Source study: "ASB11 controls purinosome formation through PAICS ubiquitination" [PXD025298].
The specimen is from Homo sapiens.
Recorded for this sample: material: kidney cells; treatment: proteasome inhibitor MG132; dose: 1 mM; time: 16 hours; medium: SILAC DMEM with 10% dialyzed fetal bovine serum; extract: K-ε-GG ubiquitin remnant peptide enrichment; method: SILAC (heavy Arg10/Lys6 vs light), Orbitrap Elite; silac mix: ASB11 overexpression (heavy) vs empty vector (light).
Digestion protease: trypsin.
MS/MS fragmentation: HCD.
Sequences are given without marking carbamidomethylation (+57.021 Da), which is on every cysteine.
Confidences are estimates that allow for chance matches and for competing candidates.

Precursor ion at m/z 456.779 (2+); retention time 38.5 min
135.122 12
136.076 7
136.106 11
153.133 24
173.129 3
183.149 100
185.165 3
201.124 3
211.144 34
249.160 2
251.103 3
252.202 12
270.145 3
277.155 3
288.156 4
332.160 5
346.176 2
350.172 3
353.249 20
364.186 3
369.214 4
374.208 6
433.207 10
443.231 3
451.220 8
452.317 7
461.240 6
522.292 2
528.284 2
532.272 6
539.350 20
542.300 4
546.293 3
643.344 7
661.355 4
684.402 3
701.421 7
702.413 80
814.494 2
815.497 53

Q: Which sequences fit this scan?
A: PLYSVTVK(+6) (0.99)

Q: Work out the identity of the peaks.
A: 183.149 = a2 | 702.413 = y6 | 815.497 = y7 | 211.144 = b2 | 153.133 = y1 | 353.249 = y3 | 539.350 = y5 | 135.122 = y1-H2O | 252.202 = y2 | 136.106 = y1-NH3 | 451.220 = YSVT internal | 136.076 = Imm-Y | 643.344 = b6-H2O | 452.317 = y4 | 374.208 = b3 | 461.240 = b4 | 332.160 = YSV-H2O internal | 288.156 = SVT internal | 661.355 = b6 | 542.300 = b5-H2O | 251.103 = YS internal | 201.124 = VT internal | 684.402 = y6-H2O | 270.145 = SVT-H2O internal | 443.231 = b4-H2O | 364.186 = LYS internal | 350.172 = YSV internal | 173.129 = VT-CO internal | 277.155 = LY internal | 249.160 = LY-CO internal | 346.176 = LYS-H2O internal